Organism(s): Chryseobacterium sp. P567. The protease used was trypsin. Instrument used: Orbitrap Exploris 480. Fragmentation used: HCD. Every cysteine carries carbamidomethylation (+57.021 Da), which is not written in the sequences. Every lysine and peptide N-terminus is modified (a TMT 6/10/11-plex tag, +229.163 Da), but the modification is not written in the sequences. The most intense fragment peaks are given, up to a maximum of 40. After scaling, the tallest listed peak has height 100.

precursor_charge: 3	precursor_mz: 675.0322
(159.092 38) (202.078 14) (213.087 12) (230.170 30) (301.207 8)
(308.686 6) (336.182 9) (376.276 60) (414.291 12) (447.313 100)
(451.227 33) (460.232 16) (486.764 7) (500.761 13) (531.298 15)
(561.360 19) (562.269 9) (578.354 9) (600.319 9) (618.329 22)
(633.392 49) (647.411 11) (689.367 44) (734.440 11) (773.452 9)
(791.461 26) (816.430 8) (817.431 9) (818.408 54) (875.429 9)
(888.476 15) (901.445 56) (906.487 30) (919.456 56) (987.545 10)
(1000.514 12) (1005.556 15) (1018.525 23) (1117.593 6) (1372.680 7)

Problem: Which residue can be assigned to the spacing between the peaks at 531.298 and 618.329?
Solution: The residue mass of serine (S) is 87.032, which matches the gap of 87.031.

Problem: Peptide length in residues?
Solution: It has 15 residues.

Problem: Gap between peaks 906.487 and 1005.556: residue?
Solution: The gap equals 99.069 and corresponds to valine (V), which has a residue mass of 99.068.

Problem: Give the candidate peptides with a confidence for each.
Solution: TAESAETVVN[Deamidated]GTWAK
ID confidence: 0.99

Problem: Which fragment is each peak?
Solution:
159.092	imm(W)
230.170	cleaved tag
308.686	y3-NH3^2
376.276	y1
447.313	y2
531.298	b3
600.319	b4-H2O
618.329	b4
633.392	y3
689.367	b5
734.440	y4
773.452	y5-H2O
791.461	y5
818.408	b6
888.476	y6-H2O
901.445	b7-H2O
906.487	y6
919.456	b7
987.545	y7-H2O
1000.514	b8-H2O
1005.556	y7
1018.525	b8
1117.593	b9
1372.680	b12-H2O

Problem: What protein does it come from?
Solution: RagB/SusD family nutrient uptake outer membrane protein (EU348_17180, A0A411DR05, Chryseobacterium indologenes), residues 40 to 54.